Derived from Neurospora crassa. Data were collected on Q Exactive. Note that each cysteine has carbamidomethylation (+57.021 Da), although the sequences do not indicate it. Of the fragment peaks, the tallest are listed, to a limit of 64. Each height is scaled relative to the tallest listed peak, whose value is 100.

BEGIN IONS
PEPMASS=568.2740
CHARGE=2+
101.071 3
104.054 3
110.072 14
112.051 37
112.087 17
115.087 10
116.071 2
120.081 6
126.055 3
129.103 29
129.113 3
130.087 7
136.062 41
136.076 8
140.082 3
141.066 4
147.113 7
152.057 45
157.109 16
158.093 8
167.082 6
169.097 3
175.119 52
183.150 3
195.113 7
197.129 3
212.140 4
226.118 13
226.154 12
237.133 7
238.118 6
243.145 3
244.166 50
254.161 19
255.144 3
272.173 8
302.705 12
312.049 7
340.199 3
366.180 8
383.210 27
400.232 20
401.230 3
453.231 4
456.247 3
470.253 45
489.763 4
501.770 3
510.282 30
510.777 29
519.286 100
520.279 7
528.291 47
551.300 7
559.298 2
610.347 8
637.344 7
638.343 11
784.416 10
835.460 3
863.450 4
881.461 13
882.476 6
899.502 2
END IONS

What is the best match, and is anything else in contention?
#1 RPFS(ph)PAPQR - 99%

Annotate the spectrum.
175.119 is y1+ +R, 400.232 is y3+ +PQ, 254.161 is b2+ +RP, 401.230 is b3+ +F, 157.109 is y1-H2O+, 158.093 is y1-NH3+, 551.300 is y5-NH3+, 637.344 is y6-H3PO4+, 784.416 is y7-H3PO4+, 881.461 is y8-H3PO4+, 237.133 is b2-NH3+, 383.210 is b3-H2O+, 470.253 is b4-H3PO4+, 638.343 is b6-H3PO4+, 863.450 is b8-H3PO4+, 129.113 is a1+, 519.286 is precursor-H3PO4++, 101.071 is Imm-Q, 112.087 is Imm-R-NH3, 120.081 is Imm-F, 882.476 is y8-H3PO4+ M+1

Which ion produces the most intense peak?
Ion precursor-H3PO4++ is the peak at m/z 519.286: the whole peptide after loss of phosphoric acid.

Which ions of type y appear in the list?
y1 and y3.

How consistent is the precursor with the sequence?
The theoretical m/z is 568.2740, which gives an error of -0.1 ppm.

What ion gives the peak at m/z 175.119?
At m/z 175.119: y1+, corresponding to the last residue (R), charge 1+.